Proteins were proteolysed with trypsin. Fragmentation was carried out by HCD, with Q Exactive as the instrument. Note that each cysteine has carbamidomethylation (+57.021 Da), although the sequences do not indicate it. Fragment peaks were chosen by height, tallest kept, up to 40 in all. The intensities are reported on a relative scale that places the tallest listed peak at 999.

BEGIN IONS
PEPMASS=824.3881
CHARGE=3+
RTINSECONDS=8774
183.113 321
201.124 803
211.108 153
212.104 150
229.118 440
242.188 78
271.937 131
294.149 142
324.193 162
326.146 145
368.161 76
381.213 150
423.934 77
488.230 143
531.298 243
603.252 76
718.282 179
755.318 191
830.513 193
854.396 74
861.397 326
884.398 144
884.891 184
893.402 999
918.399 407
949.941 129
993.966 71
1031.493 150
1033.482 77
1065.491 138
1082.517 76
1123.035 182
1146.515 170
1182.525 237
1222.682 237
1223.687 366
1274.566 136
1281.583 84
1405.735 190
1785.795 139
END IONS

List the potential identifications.
EVLGSSLPNNWQDISLDDGHM[Oxidation]K
Confidence: very strong, 99%

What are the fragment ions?
893.402: y15²⁺; 201.124: a2; 229.118: b2; 918.399: y8; 861.397: y15-CH4SO²⁺; 884.891: y15-NH3²⁺; 718.282: y6; 1146.515: y10; 324.193: b3-H2O; 211.108: b2-H2O; 381.213: b4-H2O; 212.104: int PN; 1031.493: y9; 326.146: int PNN; 884.398: y15-H2O²⁺; 488.230: y4; 294.149: y2; 1785.795: y15; 1065.491: y19²⁺; 1274.566: y11; 949.941: y16²⁺; 1033.482: y19-CH4SO²⁺; 1082.517: y10-CH4SO; 603.252: y5; 854.396: y8-CH4SO

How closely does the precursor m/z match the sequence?
Expected m/z 824.3884; deviation -0.4 ppm.

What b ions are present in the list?
b2.